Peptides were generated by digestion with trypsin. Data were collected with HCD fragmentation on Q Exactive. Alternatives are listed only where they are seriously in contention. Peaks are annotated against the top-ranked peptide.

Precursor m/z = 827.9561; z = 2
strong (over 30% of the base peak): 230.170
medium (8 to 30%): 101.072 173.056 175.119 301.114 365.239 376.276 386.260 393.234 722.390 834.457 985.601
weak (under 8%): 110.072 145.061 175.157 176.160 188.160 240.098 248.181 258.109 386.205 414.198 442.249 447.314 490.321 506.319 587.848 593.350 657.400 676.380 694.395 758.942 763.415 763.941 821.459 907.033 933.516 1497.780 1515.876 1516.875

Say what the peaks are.
tag ion 230.17; int. GEN 301.11; a1 365.24; y1 376.28; b1 393.23; y2 490.32; b2 506.32; b3 593.35; y4 676.38; a4 694.40; b4 722.39; y5 763.42; b5 821.46; y6 834.46; y7 933.52

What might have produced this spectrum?
  (+229.16)-YLSEVASGENK(+229.16) 99%

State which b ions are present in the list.
b1, b2, b3, b4 and b5.